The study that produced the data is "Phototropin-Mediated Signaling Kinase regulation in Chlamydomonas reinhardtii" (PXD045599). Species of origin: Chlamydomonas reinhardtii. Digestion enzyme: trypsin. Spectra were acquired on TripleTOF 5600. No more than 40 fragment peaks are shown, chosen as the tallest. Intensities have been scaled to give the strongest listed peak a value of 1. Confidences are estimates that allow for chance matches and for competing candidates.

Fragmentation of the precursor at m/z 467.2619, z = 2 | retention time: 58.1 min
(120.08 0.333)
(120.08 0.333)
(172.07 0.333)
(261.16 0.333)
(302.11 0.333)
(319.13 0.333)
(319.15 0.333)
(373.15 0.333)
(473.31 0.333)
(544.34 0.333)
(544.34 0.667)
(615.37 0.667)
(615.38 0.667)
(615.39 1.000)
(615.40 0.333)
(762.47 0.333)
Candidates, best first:
1. NGFAALVNK, 99%
PTMs: none
Molecular formula: C42H68N12O12
Monoisotopic mass: 932.5080 Da
Precursor error: +1.4 ppm
Protein: Uncharacterized protein (CHLRE_11g467535v5, A8JF47)
Residues: 246-254
Organism: Chlamydomonas reinhardtii
Precursor neutral mass: 932.509 Da
Ion assignments:
imm. F	120.08
b2	172.07
y2	261.16
b3-NH3	302.11
b4-NH3	373.15
y4	473.31
y5	544.34
y6	615.38